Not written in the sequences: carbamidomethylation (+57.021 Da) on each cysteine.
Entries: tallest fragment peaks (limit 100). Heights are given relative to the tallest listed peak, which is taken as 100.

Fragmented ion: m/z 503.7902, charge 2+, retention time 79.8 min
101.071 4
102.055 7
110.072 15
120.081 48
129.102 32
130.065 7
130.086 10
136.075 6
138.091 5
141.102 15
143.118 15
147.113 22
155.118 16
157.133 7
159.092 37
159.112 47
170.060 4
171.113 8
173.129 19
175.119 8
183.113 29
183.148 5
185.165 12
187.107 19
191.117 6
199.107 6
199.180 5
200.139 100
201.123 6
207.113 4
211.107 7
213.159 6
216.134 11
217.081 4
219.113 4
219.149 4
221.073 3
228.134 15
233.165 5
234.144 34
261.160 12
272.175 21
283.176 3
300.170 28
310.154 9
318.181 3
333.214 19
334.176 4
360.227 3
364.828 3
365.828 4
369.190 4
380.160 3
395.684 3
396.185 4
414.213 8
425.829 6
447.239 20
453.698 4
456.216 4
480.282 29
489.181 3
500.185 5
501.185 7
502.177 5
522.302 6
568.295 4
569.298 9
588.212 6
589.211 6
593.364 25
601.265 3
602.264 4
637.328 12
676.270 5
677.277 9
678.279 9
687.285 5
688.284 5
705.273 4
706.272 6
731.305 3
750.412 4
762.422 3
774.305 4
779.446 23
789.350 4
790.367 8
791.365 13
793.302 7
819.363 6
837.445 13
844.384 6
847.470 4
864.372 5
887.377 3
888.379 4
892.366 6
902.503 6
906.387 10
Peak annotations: 147.11 [y1]; 234.14 [y2]; 333.21 [y3]; 480.28 [y4]; 593.36 [y5]; 779.45 [y6]; 228.13 [b2]; 414.21 [b3]; 129.10 [y1-18]; 130.09 [y1-17]; 216.13 [y2-18]; 762.42 [y6-17]; 211.11 [b2-17]; 200.14 [a2]; 334.18 [int FVS]; 360.23 [int IFV]; 447.24 [int WIF]; 120.08 [imm F]; 159.09 [imm W]
Candidate peptides: {"NLWIFVSK": "confident"}
Mods: none
Chemical formula: C50H75N11O11
Monoisotopic mass: 1005.5648 Da
Error: +1.1 ppm
Observed mass: 1005.566 Da
Order not shown by the fragments: N1-L2
Likely also present: GLSLDSFLR (2+, m/z 504.28): 171.11 [b2]; 175.12 [y1]; 522.30 [y4]; 637.33 [y5]; 750.41 [y6]; 837.45 [y7]

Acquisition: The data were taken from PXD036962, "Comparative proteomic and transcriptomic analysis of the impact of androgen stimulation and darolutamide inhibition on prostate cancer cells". The biological source of the sample is Homo sapiens. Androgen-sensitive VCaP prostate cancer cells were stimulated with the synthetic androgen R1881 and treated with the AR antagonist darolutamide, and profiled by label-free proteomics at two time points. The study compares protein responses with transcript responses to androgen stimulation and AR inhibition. The sample: strain: VCaP; material: prostate cancer cell line. The protein sample was treated with trypsin for digestion. MS instrument: Q Exactive Plus | fragmentation: HCD.